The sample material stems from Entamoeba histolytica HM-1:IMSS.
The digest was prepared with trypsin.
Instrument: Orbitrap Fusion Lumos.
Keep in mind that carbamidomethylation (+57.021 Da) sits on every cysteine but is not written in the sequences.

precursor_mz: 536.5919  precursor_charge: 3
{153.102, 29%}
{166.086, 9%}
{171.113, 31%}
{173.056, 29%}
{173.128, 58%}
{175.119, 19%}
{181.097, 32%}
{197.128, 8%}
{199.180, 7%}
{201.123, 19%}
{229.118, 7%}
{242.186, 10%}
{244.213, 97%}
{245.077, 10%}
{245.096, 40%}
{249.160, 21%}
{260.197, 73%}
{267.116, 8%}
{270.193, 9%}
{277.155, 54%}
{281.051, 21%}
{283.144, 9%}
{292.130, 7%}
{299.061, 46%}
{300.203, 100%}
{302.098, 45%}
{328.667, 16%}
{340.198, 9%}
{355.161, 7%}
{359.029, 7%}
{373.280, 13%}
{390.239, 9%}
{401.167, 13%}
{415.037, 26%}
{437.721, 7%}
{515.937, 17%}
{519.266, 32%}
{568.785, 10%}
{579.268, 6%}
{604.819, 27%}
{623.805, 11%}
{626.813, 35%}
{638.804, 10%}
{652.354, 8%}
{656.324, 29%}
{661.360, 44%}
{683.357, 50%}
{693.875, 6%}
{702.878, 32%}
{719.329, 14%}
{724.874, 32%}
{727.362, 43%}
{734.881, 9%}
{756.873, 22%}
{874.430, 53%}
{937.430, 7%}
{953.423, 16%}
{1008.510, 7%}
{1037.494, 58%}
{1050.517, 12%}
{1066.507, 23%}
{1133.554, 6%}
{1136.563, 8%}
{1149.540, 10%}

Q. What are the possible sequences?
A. {"AVGDEVYFAHGTWR": "confident, 99%"}

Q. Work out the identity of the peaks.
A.
mz,ion
153.10,b2-H2O
171.11,b2
175.12,y1
302.10,internal GDE
328.67,y5++
401.17,internal VGDE
437.72,y7++
519.27,y4
568.79,y9++
656.32,y5
719.33,y12++
727.36,y6
874.43,y7
1037.49,y8
1136.56,y9

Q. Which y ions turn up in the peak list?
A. y1, y4, y5, y6, y7, y8, y9 and y12.

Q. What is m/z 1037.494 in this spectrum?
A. The identity of the m/z 1037.494 peak is y8: the last 8 residues (YFAHGTWR), charge 1+.